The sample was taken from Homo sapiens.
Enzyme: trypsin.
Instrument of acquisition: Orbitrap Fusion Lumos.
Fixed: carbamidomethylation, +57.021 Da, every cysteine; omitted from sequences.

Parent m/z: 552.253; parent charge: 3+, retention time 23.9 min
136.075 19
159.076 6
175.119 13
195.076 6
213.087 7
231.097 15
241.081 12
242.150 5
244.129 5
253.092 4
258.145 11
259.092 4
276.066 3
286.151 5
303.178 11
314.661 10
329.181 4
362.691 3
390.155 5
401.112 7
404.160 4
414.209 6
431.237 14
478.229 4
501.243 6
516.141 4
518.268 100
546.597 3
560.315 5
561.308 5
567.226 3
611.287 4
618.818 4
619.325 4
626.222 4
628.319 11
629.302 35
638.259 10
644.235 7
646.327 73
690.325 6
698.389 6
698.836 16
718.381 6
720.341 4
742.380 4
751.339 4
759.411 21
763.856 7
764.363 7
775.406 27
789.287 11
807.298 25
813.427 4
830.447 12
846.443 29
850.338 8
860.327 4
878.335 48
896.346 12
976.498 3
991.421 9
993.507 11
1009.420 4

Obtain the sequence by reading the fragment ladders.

The precursor, m/z 552.253 with charge state 3+, has neutral mass 1653.737 Da.

y series, reading in from the C-terminus, initial value water plus a proton (19.018):
y1 175.119: +156.101 = R
y2 303.178: +128.059 = Q
y3 431.237: +128.059 = Q
y4 518.268: +87.031 = S
y5 646.327: +128.059 = Q
y6 759.411: +113.084 = L/I
y7 830.447: +71.036 = A
y8 993.507: +163.060 = Y
Going from the last y ion to the whole peptide (MH+): 661.24 = residues not identified by this step

Reading from the N-terminal end, the b series starts at a proton (1.007):
b2 259.092: +258.085 = maybe E + E
b? 896.346: +637.254 = residues not identified by this step
b? 1009.420: +113.074 = L/I

The complement of y 993.507 lies 403.15 from b 259.092: residues not identified by this step

Together the steps give (258.085 Da)(403.15 Da)YALQSQQR, with each open stretch written as its mass. L is written for L/I.

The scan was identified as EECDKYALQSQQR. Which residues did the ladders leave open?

258.085 Da is EE, whose residues add up to 258.085.
403.15 Da is C[+57.0215]DK, whose residues add up to 403.153.
The whole peptide comes to 1653.742 Da, against 1653.737 measured.

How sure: 99%
Assignments:
y1 175.119
y2 303.178
y3 431.237
y4 518.268
y5 646.327
y6 759.411
y7 830.447
y8 993.507
y9^2 561.308
y10^2 618.818
y11^2 698.836
b2 259.092
b7 896.346
b8 1009.420
y2-17 286.151
y3-17 414.209
y4-17 501.243
y5-18 628.319
y5-17 629.302
y5-18^2 314.661
y6-17 742.380
y7-17 813.427
y11-17^2 690.325
b2-18 241.081
b3-18 401.112
b4-18 516.141
b5-18 644.235
b6-18 807.298
b7-18 878.335
b8-18 991.421
a2 231.097
internal LQ 242.150
internal DK 244.129
internal CD 276.066
internal LQS 329.181
internal CDK 404.160
internal DKYA 478.229
internal CDKY 567.226
imm. Y 136.075
y10^2 iso1 619.325